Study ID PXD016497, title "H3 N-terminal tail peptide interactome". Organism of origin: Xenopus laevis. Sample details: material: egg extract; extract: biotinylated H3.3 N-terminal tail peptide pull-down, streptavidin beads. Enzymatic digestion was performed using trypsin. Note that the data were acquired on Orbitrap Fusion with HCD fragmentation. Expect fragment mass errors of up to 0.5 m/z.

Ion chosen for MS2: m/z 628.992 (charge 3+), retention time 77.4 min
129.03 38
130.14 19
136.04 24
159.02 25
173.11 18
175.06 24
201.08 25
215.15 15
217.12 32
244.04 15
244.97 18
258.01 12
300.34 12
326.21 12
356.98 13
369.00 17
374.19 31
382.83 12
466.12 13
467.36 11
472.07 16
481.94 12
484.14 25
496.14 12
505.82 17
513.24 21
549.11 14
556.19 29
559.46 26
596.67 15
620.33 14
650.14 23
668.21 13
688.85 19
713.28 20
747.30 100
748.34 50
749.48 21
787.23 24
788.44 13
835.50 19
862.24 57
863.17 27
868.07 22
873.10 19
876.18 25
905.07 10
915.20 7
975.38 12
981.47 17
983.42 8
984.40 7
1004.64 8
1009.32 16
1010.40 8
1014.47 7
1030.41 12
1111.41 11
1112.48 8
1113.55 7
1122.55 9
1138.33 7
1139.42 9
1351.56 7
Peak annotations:
y1+ 175.06
y5+ 650.14
y6+ 747.30
y6++ 374.19
y7+ 876.18
b3+ 369.00
b4+ 484.14
b8+ 862.24
b9+ 1009.32
b10+ 1138.33
b4-H2O+ 466.12
b7-H2O+ 787.23
b9-H2O++ 496.14
imm. Y 136.04
b8+ isotope 863.17
b9+ isotope 1010.40
Possible identities: {"LRVDYTGGFEPFNTLR": "99%"}
PTMs: none
Elemental formula: C86H129N23O25
Monoisotopic mass: 1883.9530 Da
Cleavages seen: 7 of 15
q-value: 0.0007
Residues whose order the peaks leave open: L1-V3, Y5-G8, F12-L15